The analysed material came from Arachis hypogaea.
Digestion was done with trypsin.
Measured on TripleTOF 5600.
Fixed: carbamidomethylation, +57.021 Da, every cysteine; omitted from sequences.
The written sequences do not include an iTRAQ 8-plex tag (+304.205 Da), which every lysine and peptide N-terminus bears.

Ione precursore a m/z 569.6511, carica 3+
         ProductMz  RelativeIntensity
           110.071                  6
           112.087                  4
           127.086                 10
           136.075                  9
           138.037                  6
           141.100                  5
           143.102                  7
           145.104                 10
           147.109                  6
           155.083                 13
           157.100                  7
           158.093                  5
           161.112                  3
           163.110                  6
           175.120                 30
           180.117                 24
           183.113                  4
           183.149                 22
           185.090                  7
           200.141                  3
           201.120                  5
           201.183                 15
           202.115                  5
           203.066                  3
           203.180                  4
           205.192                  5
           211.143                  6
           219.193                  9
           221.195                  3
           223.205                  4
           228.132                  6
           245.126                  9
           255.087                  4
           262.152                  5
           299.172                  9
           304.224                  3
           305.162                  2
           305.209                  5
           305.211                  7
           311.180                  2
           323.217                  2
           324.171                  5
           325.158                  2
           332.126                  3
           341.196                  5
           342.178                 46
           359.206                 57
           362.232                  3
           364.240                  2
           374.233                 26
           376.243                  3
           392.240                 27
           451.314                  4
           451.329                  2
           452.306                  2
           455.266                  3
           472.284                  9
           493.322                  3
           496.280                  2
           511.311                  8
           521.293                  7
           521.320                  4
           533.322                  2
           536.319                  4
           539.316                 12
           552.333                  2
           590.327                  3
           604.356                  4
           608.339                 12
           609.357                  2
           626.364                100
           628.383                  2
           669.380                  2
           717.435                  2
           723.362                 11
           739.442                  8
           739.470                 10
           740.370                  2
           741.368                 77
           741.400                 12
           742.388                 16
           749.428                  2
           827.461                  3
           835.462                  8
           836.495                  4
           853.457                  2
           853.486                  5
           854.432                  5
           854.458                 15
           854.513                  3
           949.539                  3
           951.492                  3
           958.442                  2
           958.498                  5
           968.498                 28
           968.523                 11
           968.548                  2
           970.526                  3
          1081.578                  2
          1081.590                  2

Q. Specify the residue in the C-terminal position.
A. Residue: arginine (R).

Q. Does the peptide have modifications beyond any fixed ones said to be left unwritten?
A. No reportable modification.

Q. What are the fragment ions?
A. y1 +R (175.120); y2 +S (262.152); y3 +P (359.206); y4 +I (472.284); y6 +GP (626.364); y7 +L (739.442); y8 +N (853.486); y10 +DL (1081.590); b1 +S (392.240); b2 +F (539.316); b4 +SD (741.368); b5 +L (854.458); b6 +N (968.498); b7 +L (1081.578); y1-NH3 (158.093); y2-NH3 (245.126); y3-H2O (341.196); y3-NH3 (342.178); y4-NH3 (455.266); y4-NH3^2+ (228.132); y8-H2O (835.462); y9-NH3 (949.539); b2-H2O (521.293); b3-H2O (608.339); b4-H2O (723.362); a2 (511.311); internal-PI-CO (183.149); internal-PS (185.090); internal-SD (203.066); internal-PI (211.143); immonium R-NH3 (112.087); whole tag (305.211)

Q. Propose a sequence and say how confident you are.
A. SFSDLNLGPIPSR (0.99)